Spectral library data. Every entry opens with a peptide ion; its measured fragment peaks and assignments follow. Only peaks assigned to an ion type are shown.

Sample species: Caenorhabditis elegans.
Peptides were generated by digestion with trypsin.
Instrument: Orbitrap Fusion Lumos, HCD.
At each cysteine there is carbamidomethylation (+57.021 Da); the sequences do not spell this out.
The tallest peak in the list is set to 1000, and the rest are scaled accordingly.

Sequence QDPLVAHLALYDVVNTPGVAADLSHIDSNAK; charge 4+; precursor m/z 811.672
747.886|1000 <y15++>
1241.619|405 <y12>
784.400|345 <y7>
1494.758|320 <y15>
1170.579|302 <y11>
659.849|302 <b12-H2O++>
1319.670|262 <b12-NH3>
244.094|258 <b2>
871.432|252 <y8>
669.355|239 <b12++ iso1>
1099.540|234 <y10>
1041.575|212 <b10-NH3>
216.099|212 <a2>
984.519|196 <y9>
621.317|193 <y12++>
647.344|182 <y6>
155.082|178 <internal PG>
668.854|172 <b12++>
534.255|172 <y5>
798.910|169 <y16++ iso1>
928.490|167 <b9-NH3>
699.359|166 <y14++>
798.406|157 <y16++>
1397.707|157 <y14>
846.923|153 <y17-NH3++>
1336.692|148 <b12>
254.151|145 <internal PGV>
226.083|141 <b2-H2O>
464.259|131 <b9-H2O++>
227.067|129 <b2-NH3>
419.227|126 <y4>
945.516|125 <b9>
511.254|122 <internal PGVAAD>
739.375|109 <y15-NH3++>
498.924|106 <y15+++>
857.456|102 <b8-NH3>
846.429|101 <y17-H2O++>
1058.598|101 <b10>
372.199|97 <b7-H2O++>
136.076|92 <imm Y>
738.883|90 <y15-H2O++>
1418.739|89 <b13-NH3>
315.168|89 <y3-NH3>
437.207|82 <b4-NH3>
322.188|78 <internal AHL>
670.847|78 <y13++>
392.185|76 <internal LYD>
Confidence in the match: 0.99

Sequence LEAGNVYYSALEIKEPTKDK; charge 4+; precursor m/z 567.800
136.076|1000 <imm Y>
761.416|779 <y13++>
679.884|656 <y12++>
767.396|533 <b14-H2O++>
842.950|274 <y14++>
845.473|256 <y7>
588.339|244 <y5>
129.102|231 <y1-H2O>
584.305|219 <b6>
958.562|213 <y8>
243.135|179 <b2>
215.140|178 <a2>
600.844|152 <y10++>
147.113|150 <y1>
834.425|148 <y14-NH3++>
1087.603|147 <y9>
717.377|142 <y6>
670.876|137 <y12-H2O++>
752.407|126 <y13-H2O++>
485.239|122 <b5>
Confidence in the match: 0.99

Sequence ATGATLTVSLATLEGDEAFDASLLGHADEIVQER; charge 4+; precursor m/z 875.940
1153.564|1000 <y10>
1086.520|716 <y20++>
1151.546|576 <y21++ iso1>
959.488|400 <y8>
1096.539|385 <y9>
900.458|353 <y16++>
1151.036|344 <y21++>
1266.654|338 <y11>
935.969|286 <y17++>
1142.543|273 <y21-NH3++>
697.388|265 <b8-H2O>
1058.004|242 <y19++>
1379.728|226 <y12>
215.140|224 <internal TL>
826.921|212 <y15++>
212.104|211 <b3-H2O>
1466.746|203 <y13>
888.449|183 <y7>
432.223|178 <y3>
173.092|174 <b2>
1142.038|168 <y21-H2O++>
187.145|156 <internal TL-CO>
773.423|153 <y6>
1069.577|151 <b12-H2O>
497.272|148 <b6-H2O>
145.098|147 <a2>
769.413|147 <y14++>
897.501|130 <b10-H2O>
784.425|125 <b9-H2O>
598.328|122 <b7-H2O>
230.114|121 <b3>
1077.506|108 <y20-H2O++>
991.482|105 <y18-H2O++>
304.163|99 <y2>
301.150|96 <b4>
415.186|94 <y3-NH3>
Confidence in the match: 0.99